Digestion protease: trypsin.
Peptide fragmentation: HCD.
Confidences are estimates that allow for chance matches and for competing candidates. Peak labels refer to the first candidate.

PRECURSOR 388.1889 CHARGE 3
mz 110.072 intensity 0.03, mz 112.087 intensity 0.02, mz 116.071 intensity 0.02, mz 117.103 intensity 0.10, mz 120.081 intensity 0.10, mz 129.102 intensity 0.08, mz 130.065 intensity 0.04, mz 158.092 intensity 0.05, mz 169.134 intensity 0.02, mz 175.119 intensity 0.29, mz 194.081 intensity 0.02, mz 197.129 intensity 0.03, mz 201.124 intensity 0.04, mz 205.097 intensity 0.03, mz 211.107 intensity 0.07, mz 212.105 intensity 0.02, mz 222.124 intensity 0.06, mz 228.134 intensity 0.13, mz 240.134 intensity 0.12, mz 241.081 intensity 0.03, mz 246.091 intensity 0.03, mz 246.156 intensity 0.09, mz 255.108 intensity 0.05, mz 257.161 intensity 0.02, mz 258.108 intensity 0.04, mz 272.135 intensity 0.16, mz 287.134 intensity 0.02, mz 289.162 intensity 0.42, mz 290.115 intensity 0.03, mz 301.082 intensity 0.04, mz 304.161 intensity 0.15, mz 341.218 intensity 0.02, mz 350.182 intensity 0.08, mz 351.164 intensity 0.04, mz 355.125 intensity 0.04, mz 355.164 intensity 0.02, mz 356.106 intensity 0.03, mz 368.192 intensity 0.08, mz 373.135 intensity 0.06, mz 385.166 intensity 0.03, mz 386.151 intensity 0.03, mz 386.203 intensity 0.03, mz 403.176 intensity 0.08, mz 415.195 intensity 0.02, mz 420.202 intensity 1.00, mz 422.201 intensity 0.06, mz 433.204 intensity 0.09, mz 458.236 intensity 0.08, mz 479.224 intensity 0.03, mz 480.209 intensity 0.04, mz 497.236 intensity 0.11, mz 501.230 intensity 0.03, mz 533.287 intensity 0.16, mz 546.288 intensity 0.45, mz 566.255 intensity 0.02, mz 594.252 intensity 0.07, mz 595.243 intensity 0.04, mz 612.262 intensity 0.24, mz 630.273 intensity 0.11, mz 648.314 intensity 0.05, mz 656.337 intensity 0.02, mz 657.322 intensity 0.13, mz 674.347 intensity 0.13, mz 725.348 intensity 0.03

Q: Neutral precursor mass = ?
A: 1161.545 Da = 3 × (m/z − 1.00728).

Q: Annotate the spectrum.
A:
175.12: y1
289.16: y2
420.20: y3
533.29: y4
648.31: y5
386.20: b3
630.27: b5
158.09: y1-NH3
272.14: y2-NH3
403.18: y3-NH3
240.13: b2-H2O
368.19: b3-H2O
497.24: b4-H2O
612.26: b5-H2O
725.35: b6-H2O
246.09: internal-MN
257.16: internal-KQ
258.11: internal-QE
355.13: internal-QED-H2O
373.14: internal-QED
501.23: internal-KQED
112.09: imm(R-NH3)

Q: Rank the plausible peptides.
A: EKQEDIMNR
Confidence: almost certain
Other candidates: none close

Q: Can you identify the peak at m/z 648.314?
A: That peak, m/z 648.314, is y5: the last 5 residues (DIMNR), charge 1+.